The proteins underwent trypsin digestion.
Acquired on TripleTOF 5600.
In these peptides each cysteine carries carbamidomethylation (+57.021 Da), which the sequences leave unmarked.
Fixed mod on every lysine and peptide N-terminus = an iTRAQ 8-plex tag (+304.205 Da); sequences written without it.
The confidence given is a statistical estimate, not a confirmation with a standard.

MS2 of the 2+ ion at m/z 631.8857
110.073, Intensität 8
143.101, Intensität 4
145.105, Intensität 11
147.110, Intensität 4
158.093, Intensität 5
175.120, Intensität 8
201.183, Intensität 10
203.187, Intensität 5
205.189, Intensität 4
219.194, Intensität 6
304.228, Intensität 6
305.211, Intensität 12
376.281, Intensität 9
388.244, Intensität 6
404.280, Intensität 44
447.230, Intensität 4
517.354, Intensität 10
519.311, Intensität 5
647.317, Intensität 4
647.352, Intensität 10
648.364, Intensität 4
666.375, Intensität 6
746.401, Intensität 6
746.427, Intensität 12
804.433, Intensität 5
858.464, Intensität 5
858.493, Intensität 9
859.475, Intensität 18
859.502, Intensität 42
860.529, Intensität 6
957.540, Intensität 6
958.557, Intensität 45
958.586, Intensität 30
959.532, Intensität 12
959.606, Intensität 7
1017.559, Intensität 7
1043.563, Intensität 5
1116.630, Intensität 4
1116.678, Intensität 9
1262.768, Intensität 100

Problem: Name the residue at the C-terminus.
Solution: That is arginine (R).

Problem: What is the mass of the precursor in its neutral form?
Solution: 1261.757 Da, found by subtracting 1.00728 from the m/z and multiplying the difference by 2.

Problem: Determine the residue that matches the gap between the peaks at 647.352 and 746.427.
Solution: The match is valine (V): gap 99.075, residue mass 99.068.

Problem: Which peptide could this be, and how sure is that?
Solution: VLVSLSAGGR
Assignment confidence: high, 99%

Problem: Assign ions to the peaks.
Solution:
158.09 → y_1-NH3
175.12 → y_1
376.28 → a_1
404.28 → b_1
447.23 → y_5
647.35 → y_7
746.43 → y_8
859.50 → y_9

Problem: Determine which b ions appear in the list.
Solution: b1.